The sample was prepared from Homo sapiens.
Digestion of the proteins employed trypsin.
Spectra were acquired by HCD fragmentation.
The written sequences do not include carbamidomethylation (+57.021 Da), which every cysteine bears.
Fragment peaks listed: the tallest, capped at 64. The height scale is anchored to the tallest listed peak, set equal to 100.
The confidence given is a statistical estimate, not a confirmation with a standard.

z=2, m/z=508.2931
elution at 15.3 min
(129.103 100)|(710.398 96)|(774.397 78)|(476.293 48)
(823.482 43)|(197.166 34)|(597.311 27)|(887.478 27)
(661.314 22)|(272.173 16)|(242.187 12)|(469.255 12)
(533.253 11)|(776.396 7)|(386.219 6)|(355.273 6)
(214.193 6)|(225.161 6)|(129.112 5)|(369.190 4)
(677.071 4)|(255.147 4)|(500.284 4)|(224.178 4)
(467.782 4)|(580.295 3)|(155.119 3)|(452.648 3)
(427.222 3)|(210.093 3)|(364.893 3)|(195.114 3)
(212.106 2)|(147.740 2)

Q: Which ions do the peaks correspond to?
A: 214.193 [a2], 224.178 [b2-H2O], 225.161 [b2-NH3], 242.187 [b2], 255.147 [y2-NH3], 272.173 [y2], 355.273 [b3], 369.190 [y3-NH3], 386.219 [y3], 469.255 [y4-CH4SO], 476.293 [prec-CH4SO(2+)], 533.253 [y4], 597.311 [y5-CH4SO], 661.314 [y5], 710.398 [y6-CH4SO], 774.397 [y6], 823.482 [y7-CH4SO], 887.478 [y7]

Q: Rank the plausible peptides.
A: KILQM(ox)NPR
Confidence: near certain